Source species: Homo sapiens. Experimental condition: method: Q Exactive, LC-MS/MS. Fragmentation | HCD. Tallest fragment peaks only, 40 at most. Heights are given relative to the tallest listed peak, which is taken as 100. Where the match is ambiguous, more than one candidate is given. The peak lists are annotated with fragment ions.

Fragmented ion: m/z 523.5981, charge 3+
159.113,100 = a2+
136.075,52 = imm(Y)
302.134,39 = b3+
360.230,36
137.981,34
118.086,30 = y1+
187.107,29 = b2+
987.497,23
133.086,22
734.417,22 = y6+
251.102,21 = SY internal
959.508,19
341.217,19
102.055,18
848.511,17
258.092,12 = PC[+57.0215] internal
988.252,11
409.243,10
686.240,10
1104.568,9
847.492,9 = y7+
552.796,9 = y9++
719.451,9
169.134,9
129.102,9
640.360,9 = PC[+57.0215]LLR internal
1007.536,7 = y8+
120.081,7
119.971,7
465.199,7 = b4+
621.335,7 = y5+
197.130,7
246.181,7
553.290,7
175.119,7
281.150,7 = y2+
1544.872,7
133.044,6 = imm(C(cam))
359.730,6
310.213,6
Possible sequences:
- SVDYPC[+57.0215]LLRPSYV 99%
Modified residues: carbamidomethylation on C6
Molecular formula: C71H109N17O21S
Theoretical neutral mass: 1567.7705 Da
Matched intensity: 54%
Bond coverage: 9 of 12
Neutral mass: 1567.772 Da
Residues the ladder does not order: S1-V2, R9-S11